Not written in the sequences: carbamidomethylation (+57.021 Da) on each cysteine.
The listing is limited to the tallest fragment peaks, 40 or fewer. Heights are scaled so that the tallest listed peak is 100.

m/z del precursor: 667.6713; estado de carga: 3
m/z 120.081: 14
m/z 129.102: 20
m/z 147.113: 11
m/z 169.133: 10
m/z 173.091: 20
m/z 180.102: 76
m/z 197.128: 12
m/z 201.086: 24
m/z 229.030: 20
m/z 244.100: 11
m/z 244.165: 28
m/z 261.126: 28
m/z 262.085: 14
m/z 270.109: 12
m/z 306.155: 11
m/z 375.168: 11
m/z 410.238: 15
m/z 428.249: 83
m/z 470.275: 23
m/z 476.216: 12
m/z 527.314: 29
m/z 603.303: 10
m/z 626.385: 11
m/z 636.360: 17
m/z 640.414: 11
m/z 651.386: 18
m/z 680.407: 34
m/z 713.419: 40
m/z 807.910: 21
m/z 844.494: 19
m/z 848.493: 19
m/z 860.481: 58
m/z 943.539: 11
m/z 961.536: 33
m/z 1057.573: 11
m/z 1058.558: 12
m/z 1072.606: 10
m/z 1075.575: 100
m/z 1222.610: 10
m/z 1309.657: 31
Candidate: AESVPAHPCGFPAPLPPTR
Estimated confidence: 90%
Modifications: only the fixed ones; Bond coverage: 6 of 18; Order not shown by the fragments: A1-E2, S3-V4, P5-H7, P8-F11, P12-A13, P14-L15, P16-R19
Matched peaks:
470.28 → y(4)
680.41 → y(6)
848.49 → y(8)
1309.66 → y(12)
807.91 → y(15)²⁺
201.09 → b(2)
270.11 → b(3)-H2O
173.09 → a(2)
306.16 → PAH internal
120.08 → imm. F
Likely interfering peptide: IM[+15.9949]NTFSVVPSPK, charge 2, m/z 668.35; its peaks: y(1) 147.11, y(2) 244.17, b(2) 261.13, b(3) 375.17, y(4) 428.25, b(4) 476.22, y(5) 527.31, y(6) 626.39, y(7) 713.42, y(8) 860.48, y(9) 961.54, y(10) 1075.58, y(11) 1222.61

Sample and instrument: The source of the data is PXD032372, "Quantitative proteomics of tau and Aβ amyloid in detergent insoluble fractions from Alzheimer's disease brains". The sample originates from Homo sapiens. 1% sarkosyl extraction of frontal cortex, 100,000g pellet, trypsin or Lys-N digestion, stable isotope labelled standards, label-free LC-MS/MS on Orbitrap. Sample conditions: material: frontal cortex; clinical group: Alzheimer's disease. The peptides come from proteins digested with trypsin. Which instrument and fragmentation? Orbitrap Eclipse and HCD.